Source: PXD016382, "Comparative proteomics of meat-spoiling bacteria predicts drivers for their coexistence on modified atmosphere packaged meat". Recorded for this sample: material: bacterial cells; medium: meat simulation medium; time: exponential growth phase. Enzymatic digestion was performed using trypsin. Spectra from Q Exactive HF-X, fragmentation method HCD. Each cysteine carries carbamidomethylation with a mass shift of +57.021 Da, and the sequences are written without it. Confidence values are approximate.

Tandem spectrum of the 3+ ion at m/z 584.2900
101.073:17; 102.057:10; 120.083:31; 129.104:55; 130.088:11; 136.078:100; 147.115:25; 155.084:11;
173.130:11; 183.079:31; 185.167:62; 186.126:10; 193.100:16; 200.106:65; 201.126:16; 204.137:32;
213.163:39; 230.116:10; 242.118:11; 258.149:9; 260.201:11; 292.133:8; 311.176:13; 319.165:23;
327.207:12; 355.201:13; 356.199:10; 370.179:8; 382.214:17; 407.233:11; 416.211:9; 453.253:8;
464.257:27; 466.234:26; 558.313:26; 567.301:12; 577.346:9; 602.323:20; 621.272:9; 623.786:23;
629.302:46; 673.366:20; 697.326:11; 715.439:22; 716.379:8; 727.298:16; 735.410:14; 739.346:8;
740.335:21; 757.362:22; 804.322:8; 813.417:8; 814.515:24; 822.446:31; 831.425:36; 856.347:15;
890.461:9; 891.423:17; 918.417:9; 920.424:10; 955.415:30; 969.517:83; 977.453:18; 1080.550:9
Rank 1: KSGISEATGYQYFDGK
How sure: confident, 99%
Chemical formula: C78H115N19O27 | Monoisotopic mass: 1749.8210 Da | Cleavages seen: 10 of 15 | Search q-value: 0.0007 | Protein: XRE family transcriptional regulator (RAK27_17055, A0AAW9K3F9) | Taxon: Carnobacterium maltaromaticum | Precursor neutral mass: 1749.848 Da | Stretches of unproven order: K1-E6
Fragment annotation: {"147.115": "y1+", "204.137": "y2+", "319.165": "y3+", "466.234": "y4+", "629.302": "y5+", "757.362": "y6+", "920.424": "y7+", "977.453": "y8+", "602.323": "b6+", "673.366": "b7+", "831.425": "b9+", "129.104": "y1-H2O+", "130.088": "y1-NH3+", "186.126": "y2-H2O+", "739.346": "y6-H2O+", "740.335": "y6-NH3+", "370.179": "y6-H2O++", "813.417": "b9-H2O+", "230.116": "int. ATG", "258.149": "int. SGI", "101.073": "immonium Q", "102.057": "immonium E", "120.083": "immonium F", "136.078": "immonium Y"}
Probable co-eluting peptide: AQFSSAIGPYK/2 at m/z 584.81, with b2+ 200.106, y3+ 407.233, y4+ 464.257, y5+ 577.346, y7+ 735.410, y8+ 822.446, y9+ 969.517